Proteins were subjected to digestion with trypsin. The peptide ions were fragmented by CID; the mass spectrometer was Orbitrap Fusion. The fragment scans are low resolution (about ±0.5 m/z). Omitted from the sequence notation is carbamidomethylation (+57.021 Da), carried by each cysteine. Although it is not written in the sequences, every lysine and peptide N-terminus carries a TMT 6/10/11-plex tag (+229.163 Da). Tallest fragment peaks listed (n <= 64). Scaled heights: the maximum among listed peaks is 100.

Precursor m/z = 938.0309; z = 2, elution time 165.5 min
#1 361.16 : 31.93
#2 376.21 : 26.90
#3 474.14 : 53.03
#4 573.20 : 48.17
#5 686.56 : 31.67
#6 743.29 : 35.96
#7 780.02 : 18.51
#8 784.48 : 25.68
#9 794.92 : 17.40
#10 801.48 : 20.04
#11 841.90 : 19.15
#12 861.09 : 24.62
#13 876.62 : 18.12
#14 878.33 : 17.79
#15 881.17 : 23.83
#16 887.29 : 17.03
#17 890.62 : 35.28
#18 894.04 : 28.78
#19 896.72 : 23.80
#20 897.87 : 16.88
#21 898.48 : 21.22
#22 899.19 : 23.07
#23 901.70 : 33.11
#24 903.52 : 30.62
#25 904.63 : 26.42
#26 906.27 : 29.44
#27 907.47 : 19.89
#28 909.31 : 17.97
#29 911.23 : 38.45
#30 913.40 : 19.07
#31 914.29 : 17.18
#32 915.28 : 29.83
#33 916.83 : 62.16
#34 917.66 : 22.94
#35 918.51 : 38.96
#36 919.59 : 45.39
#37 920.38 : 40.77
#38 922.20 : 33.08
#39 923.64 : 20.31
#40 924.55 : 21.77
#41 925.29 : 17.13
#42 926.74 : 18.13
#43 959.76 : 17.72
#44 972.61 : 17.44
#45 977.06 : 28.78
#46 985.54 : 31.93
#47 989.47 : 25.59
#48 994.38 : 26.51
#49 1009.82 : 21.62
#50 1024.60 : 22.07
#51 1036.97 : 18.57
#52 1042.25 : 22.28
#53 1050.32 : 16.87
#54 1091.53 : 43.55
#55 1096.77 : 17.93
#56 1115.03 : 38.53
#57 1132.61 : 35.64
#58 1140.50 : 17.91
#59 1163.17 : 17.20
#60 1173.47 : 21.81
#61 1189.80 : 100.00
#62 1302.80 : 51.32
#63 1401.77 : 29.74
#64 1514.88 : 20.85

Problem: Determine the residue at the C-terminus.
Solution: That is arginine (R).

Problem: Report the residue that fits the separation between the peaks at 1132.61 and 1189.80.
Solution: The gap is 57.19, which matches glycine (G), residue mass 57.02.

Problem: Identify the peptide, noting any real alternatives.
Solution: MIVLGFSNPINWVR (99%)

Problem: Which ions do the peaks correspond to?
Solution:
361.16 b1
474.14 b2
573.20 b3
686.56 b4
743.29 b5
784.48 y6
890.62 b6
898.48 y7
985.54 y8
1091.53 b8
1132.61 y9
1189.80 y10
1302.80 y11
1401.77 y12
1514.88 y13

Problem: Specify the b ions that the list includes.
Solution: b1, b2, b3, b4, b5, b6 and b8.

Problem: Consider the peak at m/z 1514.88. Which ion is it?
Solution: Assignment for m/z 1514.88: y13, i.e. the last 13 residues (IVLGFSNPINWVR), charge 1+.

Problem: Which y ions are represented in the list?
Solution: y6, y7, y8, y9, y10, y11, y12 and y13.